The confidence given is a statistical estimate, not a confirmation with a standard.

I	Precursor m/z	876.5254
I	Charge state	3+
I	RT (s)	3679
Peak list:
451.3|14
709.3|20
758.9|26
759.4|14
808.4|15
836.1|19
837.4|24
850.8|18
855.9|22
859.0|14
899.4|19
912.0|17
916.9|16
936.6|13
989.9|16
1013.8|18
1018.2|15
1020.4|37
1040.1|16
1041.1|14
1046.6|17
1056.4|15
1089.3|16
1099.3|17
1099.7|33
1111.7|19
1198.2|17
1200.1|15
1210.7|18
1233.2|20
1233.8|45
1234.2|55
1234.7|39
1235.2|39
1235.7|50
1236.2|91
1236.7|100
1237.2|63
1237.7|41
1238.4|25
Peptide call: (tmtpro)-EDC(cam)K(tmtpro)YIVVEK(tmtpro)K(tmtpro) - 0.90
PTMs: a TMTpro tag on the N-terminus, carbamidomethylation on C3, a TMTpro tag on K4, a TMTpro tag on K10 and a TMTpro tag on K11 | Chemical formula: C94[13C]28H203N19[15N]8O32S | Theoretical neutral mass: 2626.5510 Da | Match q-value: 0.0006
Assignments: 451.3 is y1, 709.3 is b3, 758.9 is b7++, 808.4 is b8++, 1040.1 is y9++, 1089.3 is b10++, 1111.7 is y4, 1210.7 is y5

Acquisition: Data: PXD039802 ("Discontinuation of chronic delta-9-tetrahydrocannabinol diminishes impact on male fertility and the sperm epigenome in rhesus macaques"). Species of origin: Macaca mulatta. Sample details: run type: fraction series; material: seminal fluid; mixed conditions: pre-THC, moderate THC, heavy THC and post-discontinuation samples plus pooled reference. The peptides result from digestion with trypsin. Instrument: Orbitrap Fusion. Low-resolution MS/MS; allow 0.5 m/z on fragment masses.